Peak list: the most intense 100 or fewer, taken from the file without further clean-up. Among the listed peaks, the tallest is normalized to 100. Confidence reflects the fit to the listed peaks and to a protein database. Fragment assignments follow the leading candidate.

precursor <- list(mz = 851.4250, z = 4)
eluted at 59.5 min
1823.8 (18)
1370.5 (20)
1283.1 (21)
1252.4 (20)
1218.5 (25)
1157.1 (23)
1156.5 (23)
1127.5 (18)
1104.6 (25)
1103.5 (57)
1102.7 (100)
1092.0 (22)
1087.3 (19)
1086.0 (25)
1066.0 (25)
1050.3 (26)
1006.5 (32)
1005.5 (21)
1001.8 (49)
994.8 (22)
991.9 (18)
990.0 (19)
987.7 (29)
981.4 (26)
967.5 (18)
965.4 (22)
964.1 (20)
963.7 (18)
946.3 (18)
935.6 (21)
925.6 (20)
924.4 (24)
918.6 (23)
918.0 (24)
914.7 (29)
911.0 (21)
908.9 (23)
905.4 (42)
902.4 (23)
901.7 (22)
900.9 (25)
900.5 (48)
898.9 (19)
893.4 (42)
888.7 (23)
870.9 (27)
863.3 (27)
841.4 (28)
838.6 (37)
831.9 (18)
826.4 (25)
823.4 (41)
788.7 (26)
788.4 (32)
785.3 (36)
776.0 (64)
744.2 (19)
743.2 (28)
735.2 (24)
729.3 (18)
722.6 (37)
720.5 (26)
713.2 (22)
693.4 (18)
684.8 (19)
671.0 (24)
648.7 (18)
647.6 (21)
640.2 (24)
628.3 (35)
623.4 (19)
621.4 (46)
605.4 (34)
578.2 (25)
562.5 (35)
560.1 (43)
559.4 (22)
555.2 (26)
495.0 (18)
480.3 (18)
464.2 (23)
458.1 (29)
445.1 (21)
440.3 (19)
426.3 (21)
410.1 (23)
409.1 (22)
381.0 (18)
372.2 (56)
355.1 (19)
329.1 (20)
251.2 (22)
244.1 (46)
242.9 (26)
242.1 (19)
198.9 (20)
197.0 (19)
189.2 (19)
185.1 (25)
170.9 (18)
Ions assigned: 197.0 (b2-H2O), 244.1 (y2), 355.1 (y3-NH3), 372.2 (y3), 480.3 (b4), 560.1 (y5), 578.2 (b11++), 684.8 (b14++), 693.4 (y14++), 785.3 (b16++), 893.4 (b18-H2O++), 902.4 (b18++), 918.0 (y18++), 918.6 (y9), 1005.5 (y10), 1066.0 (b21++), 1102.7 (y11)
Interpretation: DVHKGESGSQ(deam)EGGVNSFSTLIGLPSTSAVTSQPK (prob. 0.45); alternatively DVHKGESGSQEGGVNSFSTLIGLPSTSAVTSQPK at M+1 (prob. 0.25); alternatively DVHKGESGSQEGGVN(deam)SFSTLIGLPSTSAVTSQPK (prob. 0.10); alternatively other (prob. 0.20)
Precursor neutral mass: 3401.671 Da

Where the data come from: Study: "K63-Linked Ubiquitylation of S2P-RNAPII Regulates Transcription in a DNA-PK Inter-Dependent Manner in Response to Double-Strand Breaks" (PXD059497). Derived from Homo sapiens. The sample: strain: U2OS; material: cell lysate immunoprecipitate; treatment: neocarzinostatin; time: 30 min; antibody: S2P-RNAPII; extract: immunoprecipitation, on-bead digestion. Proteins were digested with trypsin. Instrument used: Orbitrap Fusion Lumos. Fragmentation used: HCD. The fragment scans are low resolution (about ±0.5 m/z).